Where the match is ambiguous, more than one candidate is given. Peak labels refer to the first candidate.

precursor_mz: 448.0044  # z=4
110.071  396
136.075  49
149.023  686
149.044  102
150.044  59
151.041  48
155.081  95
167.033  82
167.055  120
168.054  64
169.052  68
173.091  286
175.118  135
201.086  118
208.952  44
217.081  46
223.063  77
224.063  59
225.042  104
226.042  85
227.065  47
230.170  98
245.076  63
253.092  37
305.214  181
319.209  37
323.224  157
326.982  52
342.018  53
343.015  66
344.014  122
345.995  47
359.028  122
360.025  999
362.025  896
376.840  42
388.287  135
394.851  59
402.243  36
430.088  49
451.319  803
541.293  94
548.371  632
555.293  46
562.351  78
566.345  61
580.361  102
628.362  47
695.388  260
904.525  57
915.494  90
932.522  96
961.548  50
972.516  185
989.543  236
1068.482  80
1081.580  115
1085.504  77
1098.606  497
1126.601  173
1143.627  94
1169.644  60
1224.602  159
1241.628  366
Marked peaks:
451.319: y1
548.371: y2
402.243: b4 2+
932.522: b5
989.543: b6
1126.601: b7
1241.628: b8
915.494: b5-NH3
972.516: b6-NH3
555.293: b7-NH3 2+
1224.602: b8-NH3
904.525: a5
961.548: a6
1098.606: a7
110.071: imm(H)
305.214: cleaved tag
Peptide matches:
1. [TMTpro]-RRGEEGHDPK[TMTpro] (0.99)
Elemental formula: C63[13C]14H127N21[15N]4O23
Theoretical neutral mass: 1787.9888 Da
Precursor mass error: -0.2 ppm
Explained intensity: 38%
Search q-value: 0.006
Protein match: Heterogeneous nuclear ribonucleoprotein A3 (Hnrnpa3, Q8BG05)
Protein positions: 20-29
Species: Mus musculus
Neutral mass: 1787.988 Da
Order not shown by the fragments: R1-E4

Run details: Taxonomy: Mus musculus. Recorded for this sample: material: chondrocytes; extract: total protein (unenriched); fraction: 10. The digest was prepared with trypsin. Mass spectrometer: Orbitrap Fusion Lumos.